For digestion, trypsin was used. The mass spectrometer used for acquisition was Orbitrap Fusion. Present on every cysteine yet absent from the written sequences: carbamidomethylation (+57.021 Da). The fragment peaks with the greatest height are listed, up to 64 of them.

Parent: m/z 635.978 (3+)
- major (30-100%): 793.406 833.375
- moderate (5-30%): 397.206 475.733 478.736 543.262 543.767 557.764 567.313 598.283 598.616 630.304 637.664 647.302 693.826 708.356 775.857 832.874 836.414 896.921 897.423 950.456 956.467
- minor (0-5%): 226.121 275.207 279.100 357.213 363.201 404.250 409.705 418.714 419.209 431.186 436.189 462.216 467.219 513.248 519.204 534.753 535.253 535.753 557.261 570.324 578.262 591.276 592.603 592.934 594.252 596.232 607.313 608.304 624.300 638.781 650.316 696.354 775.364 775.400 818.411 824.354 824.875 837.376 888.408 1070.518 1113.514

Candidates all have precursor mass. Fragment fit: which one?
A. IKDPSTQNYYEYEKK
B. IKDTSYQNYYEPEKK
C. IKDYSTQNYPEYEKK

Answer: C

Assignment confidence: very strong, 99%
Fragment ions:
- y2, 275.207
- b3, 357.213
- y6^2+, 397.206
- y3, 404.250
- b7-H2O^2+, 409.705
- b7^2+, 418.714
- int STQN, 431.186
- b8-NH3^2+, 467.219
- b8^2+, 475.733
- y7^2+, 478.736
- int PEYE, 519.204
- y8^2+, 535.753
- b9^2+, 557.261
- y4, 567.313
- y9-NH3^2+, 591.276
- y14^3+, 598.283
- y14^3+ iso1, 598.616
- b5, 607.313
- p-NH3^3+, 630.304
- int PEYEK, 647.302
- y10^2+, 650.316
- y11^2+, 693.826
- y5, 696.354
- b6, 708.356
- y12^2+, 775.364
- y6-H2O, 775.400
- y6, 793.406
- b7-H2O, 818.411
- y13-NH3^2+, 824.354
- y13^2+, 832.874
- y13^2+ iso1, 833.375
- b7, 836.414
- y14-NH3^2+, 888.408
- y14^2+, 896.921
- y14^2+ iso1, 897.423
- b8, 950.456
- y7, 956.467
- y8, 1070.518
- b9, 1113.514